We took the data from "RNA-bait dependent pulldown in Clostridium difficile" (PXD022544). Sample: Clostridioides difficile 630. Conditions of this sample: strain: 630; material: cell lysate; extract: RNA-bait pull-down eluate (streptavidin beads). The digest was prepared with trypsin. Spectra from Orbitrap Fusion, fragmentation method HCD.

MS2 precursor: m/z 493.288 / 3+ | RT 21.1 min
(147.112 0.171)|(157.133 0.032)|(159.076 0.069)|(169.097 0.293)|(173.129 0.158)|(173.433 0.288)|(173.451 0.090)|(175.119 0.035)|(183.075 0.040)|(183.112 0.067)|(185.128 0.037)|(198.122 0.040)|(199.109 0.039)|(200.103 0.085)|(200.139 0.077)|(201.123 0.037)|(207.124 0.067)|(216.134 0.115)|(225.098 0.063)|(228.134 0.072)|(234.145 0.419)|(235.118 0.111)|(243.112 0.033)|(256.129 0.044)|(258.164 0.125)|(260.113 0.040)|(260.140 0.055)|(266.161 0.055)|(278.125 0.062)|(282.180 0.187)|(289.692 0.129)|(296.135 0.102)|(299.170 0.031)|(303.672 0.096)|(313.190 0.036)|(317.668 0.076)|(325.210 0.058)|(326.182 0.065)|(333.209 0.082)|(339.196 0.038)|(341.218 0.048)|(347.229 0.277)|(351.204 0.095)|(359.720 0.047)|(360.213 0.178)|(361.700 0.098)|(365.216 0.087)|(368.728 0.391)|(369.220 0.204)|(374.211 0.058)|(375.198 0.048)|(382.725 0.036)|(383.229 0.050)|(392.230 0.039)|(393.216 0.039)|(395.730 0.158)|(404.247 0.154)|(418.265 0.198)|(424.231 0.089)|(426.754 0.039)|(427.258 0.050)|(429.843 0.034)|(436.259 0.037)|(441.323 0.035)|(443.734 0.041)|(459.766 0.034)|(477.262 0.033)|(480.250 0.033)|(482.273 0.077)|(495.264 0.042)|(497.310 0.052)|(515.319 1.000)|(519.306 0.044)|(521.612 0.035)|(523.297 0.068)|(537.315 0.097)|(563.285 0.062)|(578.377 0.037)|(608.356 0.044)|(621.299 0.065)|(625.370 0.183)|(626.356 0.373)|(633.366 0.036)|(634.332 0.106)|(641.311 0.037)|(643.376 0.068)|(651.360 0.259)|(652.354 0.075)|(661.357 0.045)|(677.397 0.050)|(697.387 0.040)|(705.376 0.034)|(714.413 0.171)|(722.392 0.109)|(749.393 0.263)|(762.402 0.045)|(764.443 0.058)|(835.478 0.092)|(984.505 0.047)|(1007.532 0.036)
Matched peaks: 515.319 (y5+) | 234.145 (y2+) | 626.356 (y6-NH3+) | 169.097 (internal-PA) | 347.229 (y3+) | 651.360 (b6+) | 418.265 (y4+) | 282.180 (internal-PAL) | 625.370 (y6-H2O+) | 714.413 (y7+) | 147.112 (y1+) | 258.164 (y5++) | 216.134 (y2-H2O+) | 634.332 (b6-NH3+) | 296.135 (b3+) | 537.315 (b5+) | 835.478 (b8+) | 424.231 (b4+) | 200.103 (internal-AQ) | 200.139 (internal-LN-CO) | 482.273 (b9++) | 317.668 (b6-NH3++) | 228.134 (internal-LN) | 159.076 (b2+) | 643.376 (y6+) | 326.182 (b6++) | 225.098 (internal-SH) | 278.125 (b3-H2O+) | 374.211 (b7-NH3++) | 764.443 (b7+) | 266.161 (internal-HK) | 497.310 (y5-H2O+) | 341.218 (internal-LNI) | 519.306 (b5-H2O+) | 697.387 (y7-NH3+) | 201.123 (y4-NH3++) | 185.128 (internal-IA) | 313.190 (y6-H2O++) | 382.725 (b7++) | 157.133 (internal-IA-CO) | 299.170 (internal-NIA)
Assignment: ASHKLNIAQPALSK (0.99)
Theoretical neutral mass: 1476.8413 Da; Intensity explained: 55%; Backbone bonds with an ion: 12 of 13; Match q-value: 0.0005; Precursor neutral mass: 1476.842 Da